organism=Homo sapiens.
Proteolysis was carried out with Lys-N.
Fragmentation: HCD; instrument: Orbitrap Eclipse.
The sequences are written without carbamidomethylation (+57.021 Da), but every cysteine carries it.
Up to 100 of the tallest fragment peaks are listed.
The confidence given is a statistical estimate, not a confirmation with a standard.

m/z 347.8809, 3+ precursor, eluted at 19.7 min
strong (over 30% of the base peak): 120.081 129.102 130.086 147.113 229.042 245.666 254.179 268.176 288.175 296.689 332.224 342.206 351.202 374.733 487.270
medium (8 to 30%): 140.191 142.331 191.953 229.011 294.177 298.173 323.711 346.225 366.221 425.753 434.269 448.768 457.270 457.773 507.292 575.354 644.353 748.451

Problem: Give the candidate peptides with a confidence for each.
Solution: KRIHGVGFK (almost certain, 99%)

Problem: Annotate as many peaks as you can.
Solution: 147.113 y1+, 294.177 y2+, 351.202 y3+, 507.292 y5+, 644.353 y6+, 457.270 y8++, 268.176 b4++, 296.689 b5++, 346.225 b6++, 748.451 b7+, 374.733 b7++, 129.102 y1-H2O+, 130.086 y1-NH3+, 288.175 b5-NH3++, 366.221 b7-NH3++, 342.206 precursor-NH3+++, 120.081 imm. F